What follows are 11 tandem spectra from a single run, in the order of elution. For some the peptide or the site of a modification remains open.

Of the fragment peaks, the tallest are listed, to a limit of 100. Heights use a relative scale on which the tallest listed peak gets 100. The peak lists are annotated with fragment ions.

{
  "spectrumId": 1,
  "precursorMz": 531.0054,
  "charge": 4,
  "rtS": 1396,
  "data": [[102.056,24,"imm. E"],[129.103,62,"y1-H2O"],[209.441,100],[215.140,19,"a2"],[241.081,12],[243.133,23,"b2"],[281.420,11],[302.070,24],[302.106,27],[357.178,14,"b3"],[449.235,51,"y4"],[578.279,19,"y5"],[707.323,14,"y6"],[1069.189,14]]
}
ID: IENLKGEKEGEGEEESSQK isolated at M+1 (90%)
Intensity explained: 54%

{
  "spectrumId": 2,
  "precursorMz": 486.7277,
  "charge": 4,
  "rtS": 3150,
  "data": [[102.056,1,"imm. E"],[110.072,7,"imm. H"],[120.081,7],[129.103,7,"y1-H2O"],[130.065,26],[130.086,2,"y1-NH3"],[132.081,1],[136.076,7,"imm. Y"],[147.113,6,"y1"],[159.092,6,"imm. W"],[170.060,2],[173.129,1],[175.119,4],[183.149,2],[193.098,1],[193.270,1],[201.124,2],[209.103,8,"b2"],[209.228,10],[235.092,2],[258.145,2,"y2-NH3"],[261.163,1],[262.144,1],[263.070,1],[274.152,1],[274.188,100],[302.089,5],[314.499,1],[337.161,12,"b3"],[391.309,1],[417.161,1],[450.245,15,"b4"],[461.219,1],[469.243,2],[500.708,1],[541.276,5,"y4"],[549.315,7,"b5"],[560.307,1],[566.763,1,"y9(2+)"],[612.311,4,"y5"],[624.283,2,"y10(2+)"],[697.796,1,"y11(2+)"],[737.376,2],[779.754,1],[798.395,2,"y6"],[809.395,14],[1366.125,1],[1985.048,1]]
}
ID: AHQLVM[Oxidation]DGYNWAHEQK isolated at M+1 (99%)
Intensity explained: 33%

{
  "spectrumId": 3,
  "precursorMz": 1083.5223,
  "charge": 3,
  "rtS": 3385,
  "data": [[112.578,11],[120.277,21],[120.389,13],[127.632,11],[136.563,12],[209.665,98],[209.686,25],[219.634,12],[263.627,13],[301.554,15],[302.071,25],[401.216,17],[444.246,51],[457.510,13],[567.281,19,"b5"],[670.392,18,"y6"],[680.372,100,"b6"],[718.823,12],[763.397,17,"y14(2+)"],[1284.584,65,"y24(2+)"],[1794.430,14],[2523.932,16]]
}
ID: TLQSHIPGDDADTEQNPEESVSVQGVNRPK isolated at M+1 (60%)

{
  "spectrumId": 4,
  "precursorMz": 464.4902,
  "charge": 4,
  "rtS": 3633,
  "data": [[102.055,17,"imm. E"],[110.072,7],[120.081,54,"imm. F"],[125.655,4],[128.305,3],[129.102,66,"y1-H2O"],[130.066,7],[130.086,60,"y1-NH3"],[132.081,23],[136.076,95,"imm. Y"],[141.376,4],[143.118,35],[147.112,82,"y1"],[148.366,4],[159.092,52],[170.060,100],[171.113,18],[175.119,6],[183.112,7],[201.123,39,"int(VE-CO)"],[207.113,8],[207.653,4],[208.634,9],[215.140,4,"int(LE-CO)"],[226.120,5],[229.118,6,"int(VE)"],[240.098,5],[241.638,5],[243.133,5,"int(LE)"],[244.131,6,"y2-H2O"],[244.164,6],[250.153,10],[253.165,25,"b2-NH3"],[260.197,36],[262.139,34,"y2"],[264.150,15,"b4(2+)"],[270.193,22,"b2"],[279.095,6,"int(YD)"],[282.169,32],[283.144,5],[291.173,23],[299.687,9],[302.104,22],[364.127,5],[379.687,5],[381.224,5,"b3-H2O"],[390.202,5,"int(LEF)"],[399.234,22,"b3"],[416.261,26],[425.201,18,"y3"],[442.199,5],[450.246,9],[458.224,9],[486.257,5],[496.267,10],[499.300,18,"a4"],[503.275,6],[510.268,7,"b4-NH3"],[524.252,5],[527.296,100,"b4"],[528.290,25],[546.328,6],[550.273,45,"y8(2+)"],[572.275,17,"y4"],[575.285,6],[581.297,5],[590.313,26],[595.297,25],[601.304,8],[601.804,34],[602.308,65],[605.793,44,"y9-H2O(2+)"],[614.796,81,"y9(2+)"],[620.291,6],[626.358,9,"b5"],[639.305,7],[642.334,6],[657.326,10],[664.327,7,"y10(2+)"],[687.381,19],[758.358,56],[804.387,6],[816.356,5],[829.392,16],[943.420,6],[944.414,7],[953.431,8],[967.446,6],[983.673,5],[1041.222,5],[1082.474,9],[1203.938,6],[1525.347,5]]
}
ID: LREQVEERLEFYDK isolated at M+1 (99%)
Intensity explained: 50%

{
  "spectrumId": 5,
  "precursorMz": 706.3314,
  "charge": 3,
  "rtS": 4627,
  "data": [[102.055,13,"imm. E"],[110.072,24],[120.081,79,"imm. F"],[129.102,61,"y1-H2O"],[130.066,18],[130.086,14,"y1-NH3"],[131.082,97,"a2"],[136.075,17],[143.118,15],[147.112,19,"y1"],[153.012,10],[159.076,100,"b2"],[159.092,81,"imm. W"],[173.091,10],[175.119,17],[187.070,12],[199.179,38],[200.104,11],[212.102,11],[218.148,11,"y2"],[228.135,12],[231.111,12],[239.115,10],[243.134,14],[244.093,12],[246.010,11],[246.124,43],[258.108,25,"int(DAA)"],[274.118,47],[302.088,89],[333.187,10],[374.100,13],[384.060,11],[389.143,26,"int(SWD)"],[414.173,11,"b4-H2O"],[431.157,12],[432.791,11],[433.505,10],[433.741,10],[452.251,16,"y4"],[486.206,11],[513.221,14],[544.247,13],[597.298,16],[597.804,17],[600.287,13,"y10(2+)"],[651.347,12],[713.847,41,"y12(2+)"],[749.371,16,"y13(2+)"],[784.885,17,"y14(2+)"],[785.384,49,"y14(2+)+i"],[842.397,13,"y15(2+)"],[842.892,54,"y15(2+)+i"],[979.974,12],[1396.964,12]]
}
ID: SASWDAAVQDM[Oxidation]EDLKSFAK isolated at M+2 (99%)
Intensity explained: 55%

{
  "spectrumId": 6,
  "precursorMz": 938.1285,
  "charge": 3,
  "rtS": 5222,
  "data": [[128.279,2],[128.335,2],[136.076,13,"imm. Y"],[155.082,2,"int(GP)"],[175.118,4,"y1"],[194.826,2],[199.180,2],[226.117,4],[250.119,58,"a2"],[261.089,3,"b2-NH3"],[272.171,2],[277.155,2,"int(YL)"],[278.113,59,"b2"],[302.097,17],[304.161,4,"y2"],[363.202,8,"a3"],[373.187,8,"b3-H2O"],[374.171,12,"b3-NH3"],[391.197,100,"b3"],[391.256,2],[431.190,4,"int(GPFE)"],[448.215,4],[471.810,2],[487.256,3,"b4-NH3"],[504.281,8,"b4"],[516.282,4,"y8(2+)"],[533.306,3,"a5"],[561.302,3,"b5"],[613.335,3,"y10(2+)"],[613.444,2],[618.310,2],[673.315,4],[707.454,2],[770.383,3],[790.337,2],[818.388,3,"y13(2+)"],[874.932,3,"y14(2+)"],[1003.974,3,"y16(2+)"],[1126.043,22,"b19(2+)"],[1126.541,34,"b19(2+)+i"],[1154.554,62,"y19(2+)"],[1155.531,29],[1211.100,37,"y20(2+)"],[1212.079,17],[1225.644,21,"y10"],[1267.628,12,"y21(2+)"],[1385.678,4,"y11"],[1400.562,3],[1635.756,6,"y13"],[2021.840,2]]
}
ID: NYLLGPFEEISYC[Carbamidomethyl]PPKENVKEER isolated at M+1 (99%)
Intensity explained: 83%

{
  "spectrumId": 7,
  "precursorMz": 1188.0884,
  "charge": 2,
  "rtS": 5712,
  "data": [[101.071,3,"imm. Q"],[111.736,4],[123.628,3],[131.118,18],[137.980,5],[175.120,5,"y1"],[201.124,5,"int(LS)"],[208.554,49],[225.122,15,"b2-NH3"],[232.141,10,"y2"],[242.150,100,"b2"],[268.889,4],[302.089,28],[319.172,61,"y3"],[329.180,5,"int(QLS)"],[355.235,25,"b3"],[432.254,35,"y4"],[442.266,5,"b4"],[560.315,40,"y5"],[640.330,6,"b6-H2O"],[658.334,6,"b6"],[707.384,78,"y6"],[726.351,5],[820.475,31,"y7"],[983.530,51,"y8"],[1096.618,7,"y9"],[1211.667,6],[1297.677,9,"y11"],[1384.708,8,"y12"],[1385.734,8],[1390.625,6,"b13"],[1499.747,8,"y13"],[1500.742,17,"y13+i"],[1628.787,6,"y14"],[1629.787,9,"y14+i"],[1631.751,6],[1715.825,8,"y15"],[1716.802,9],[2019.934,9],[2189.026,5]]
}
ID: LQLSDTSEDSSNIYIFQISGR isolated at M+2 (99%)
Intensity explained: 78%

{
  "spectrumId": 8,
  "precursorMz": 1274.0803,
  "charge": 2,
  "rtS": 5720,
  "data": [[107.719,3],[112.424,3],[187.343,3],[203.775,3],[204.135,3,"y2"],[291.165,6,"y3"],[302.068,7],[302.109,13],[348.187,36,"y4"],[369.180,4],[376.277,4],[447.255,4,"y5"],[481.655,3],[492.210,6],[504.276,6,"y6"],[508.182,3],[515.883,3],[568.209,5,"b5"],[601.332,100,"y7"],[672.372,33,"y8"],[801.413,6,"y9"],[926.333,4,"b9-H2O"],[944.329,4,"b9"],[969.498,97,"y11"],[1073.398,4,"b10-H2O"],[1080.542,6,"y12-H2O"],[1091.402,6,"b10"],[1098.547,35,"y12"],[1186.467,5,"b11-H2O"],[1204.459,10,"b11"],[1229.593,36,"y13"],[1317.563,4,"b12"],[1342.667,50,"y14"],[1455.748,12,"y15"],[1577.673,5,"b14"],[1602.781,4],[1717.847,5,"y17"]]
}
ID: FSSDMSSSDFILMEPAEAPGVGSGK isolated at M+1 (99%)
Intensity explained: 89%

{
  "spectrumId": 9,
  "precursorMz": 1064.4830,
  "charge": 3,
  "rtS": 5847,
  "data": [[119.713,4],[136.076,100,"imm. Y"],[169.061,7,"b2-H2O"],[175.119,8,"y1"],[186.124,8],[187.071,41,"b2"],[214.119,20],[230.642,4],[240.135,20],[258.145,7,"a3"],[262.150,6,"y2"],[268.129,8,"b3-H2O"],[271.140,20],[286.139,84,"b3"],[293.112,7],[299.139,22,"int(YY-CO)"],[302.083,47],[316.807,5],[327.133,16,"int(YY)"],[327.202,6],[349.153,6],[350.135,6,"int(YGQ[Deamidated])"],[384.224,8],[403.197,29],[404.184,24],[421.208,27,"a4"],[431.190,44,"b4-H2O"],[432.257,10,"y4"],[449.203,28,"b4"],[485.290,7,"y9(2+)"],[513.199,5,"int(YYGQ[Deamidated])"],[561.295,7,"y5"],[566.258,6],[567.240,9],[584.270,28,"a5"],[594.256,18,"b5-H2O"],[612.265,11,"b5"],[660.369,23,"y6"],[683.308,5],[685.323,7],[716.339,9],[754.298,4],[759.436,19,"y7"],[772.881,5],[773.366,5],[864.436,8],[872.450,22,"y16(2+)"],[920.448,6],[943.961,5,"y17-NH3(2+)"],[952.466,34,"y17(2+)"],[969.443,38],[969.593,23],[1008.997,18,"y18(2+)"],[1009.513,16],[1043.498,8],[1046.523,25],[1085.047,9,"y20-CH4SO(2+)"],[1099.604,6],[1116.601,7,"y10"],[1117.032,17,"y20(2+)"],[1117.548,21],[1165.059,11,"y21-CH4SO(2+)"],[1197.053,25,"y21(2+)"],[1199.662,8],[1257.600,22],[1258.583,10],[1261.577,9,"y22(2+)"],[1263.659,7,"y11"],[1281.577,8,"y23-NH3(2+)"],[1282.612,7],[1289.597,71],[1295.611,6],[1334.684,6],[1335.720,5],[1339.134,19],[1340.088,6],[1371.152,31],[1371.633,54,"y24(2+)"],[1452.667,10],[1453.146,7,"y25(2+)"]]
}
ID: EGVYYGQ[Deamidated]C[Carbamidomethyl]SEIC[Carbamidomethyl]GTNHAFM[Oxidation]PIVVEAVSR isolated at M+1 (50%); or EGVYYGQC[Carbamidomethyl]SEIC[Carbamidomethyl]GTNHAFM[Oxidation]PIVVEAVSR isolated at M+2 (40%)
Either deamidation, or the instrument picked a heavier isotope.

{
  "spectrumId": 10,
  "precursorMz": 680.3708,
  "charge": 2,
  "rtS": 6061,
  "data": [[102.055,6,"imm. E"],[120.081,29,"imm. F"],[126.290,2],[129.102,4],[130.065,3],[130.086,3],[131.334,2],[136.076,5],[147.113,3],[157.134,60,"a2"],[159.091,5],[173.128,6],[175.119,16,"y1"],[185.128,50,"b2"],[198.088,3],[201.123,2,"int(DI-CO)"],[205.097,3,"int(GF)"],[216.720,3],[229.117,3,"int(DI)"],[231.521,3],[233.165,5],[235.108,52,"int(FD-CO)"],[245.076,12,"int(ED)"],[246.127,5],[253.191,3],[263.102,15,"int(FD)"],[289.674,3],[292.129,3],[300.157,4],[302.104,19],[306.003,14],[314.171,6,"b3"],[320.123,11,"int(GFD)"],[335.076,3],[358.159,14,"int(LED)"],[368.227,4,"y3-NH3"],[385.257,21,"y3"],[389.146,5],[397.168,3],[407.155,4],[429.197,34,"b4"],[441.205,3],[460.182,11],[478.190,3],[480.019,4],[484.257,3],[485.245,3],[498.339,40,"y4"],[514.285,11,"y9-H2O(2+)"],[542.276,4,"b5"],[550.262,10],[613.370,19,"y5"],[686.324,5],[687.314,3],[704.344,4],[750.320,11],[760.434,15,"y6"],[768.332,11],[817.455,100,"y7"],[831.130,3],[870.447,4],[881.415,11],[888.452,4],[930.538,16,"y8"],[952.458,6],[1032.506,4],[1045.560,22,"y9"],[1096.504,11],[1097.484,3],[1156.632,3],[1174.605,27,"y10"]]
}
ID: ALEDIGFDLPIR isolated at M+1 (99%)
Intensity explained: 72%

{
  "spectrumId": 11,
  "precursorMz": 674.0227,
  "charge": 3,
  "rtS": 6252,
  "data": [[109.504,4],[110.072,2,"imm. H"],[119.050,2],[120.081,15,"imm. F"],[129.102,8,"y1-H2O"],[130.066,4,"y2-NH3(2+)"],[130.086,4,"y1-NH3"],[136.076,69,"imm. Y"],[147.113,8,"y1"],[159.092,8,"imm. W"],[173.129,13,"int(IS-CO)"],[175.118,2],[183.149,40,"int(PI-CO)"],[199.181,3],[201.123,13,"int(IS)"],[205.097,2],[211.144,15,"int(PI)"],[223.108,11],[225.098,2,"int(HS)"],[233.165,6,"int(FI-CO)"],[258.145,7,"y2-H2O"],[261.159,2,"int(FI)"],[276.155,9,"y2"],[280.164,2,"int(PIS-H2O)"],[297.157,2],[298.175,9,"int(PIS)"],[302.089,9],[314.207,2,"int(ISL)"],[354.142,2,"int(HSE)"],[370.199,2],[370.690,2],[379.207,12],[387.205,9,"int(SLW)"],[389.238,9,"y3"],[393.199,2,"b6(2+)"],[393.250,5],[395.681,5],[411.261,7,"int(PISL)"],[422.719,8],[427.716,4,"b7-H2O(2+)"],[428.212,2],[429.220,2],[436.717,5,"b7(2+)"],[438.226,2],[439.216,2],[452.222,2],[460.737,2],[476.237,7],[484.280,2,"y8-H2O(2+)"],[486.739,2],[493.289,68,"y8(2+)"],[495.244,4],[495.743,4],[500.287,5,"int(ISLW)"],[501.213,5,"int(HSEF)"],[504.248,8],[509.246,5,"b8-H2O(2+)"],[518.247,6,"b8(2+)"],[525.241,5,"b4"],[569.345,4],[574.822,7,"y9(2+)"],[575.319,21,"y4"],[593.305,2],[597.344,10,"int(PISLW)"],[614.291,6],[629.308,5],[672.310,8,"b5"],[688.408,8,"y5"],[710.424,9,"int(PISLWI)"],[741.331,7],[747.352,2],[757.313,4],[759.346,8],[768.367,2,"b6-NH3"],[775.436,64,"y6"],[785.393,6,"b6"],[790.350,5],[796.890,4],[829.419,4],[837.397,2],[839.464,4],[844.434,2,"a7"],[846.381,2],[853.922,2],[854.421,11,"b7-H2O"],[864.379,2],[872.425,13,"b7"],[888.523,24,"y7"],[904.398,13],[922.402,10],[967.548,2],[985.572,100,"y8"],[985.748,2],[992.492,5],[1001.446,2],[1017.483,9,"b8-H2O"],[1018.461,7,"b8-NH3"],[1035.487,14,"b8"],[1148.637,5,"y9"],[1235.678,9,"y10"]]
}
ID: [Carbamyl]-KHSEFISYPISLWIEK (55%)

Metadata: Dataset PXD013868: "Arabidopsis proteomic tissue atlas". Organism: Arabidopsis thaliana. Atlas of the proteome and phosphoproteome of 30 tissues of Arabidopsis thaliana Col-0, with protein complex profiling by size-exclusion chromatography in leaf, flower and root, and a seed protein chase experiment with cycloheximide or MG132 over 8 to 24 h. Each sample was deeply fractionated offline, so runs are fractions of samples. Experimental condition: strain: Columbia-0; genotype: wild type. Digestion enzyme: trypsin. The instrument in this experiment was Q Exactive HF; ions were fragmented by HCD.